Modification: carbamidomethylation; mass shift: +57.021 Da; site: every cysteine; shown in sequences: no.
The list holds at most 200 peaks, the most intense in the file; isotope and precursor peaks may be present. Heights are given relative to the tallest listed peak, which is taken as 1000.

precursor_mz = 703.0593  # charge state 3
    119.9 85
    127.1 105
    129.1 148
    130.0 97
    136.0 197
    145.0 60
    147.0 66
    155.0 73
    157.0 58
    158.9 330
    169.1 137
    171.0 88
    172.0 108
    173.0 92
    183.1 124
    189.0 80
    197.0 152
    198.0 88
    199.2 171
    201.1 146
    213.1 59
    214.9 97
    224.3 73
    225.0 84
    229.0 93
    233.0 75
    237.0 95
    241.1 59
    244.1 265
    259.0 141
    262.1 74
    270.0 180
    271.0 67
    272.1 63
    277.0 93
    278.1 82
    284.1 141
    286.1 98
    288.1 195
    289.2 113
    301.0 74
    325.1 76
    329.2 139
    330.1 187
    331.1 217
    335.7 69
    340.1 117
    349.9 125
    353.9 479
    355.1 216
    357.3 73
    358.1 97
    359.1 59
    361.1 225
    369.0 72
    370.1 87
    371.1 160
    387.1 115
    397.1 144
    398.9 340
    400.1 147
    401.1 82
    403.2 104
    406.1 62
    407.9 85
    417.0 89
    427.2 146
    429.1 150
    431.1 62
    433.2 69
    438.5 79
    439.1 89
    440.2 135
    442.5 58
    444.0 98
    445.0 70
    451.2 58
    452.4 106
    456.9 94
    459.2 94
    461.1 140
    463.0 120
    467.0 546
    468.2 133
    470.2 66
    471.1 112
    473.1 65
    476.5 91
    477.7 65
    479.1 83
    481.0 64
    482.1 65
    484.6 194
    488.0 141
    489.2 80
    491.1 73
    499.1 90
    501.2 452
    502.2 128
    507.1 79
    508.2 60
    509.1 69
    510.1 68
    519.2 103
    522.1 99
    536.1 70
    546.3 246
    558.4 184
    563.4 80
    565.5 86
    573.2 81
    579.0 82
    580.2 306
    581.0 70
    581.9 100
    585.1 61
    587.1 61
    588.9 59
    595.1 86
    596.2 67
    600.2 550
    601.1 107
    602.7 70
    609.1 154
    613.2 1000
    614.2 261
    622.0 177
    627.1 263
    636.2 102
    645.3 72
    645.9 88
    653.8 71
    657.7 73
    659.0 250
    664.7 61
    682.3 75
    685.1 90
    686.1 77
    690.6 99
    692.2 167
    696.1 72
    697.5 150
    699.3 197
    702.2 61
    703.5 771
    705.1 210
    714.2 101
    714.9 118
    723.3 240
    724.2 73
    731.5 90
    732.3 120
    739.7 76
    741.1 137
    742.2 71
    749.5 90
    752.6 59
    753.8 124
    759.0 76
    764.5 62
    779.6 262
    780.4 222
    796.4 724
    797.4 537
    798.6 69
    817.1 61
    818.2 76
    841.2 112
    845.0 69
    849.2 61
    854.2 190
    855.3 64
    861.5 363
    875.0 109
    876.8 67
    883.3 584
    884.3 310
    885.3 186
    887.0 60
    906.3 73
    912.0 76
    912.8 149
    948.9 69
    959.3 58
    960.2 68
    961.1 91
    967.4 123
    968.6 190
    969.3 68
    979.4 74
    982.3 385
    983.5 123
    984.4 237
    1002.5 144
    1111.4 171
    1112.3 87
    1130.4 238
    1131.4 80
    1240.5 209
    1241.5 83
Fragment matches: y3 (331.1); y5 (501.2); y6 (600.2); y7 (699.3); y8 (796.4); y9 (883.3); y10 (982.3); y11 (1111.4); y12 (1240.5); b3 (353.9); b4 (467.0); b5 (580.2); b11 2+ (613.2); y2-NH3 (214.9); b4 M+1 (468.2); y5 M+1 (502.2); b5 M+1 (581.0); y6 M+1 (601.1); y9 M+1 (884.3); y10 M+1 (983.5); y11 M+1 (1112.3); y12 M+1 (1241.5)
Interpretation: (pyro)-QELLLSTVEEVSPVVGIVGR (99%)
Elemental formula: C94H159N23O31
Theoretical neutral mass: 2106.1572 Da
Error: -0.6 ppm

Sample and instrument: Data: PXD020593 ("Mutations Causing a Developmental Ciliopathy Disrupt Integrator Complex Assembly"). The study covers Drosophila melanogaster and Homo sapiens. The digesting enzyme was trypsin. These spectra were measured on Orbitrap Fusion. Low-resolution MS/MS; allow 0.5 m/z on fragment masses.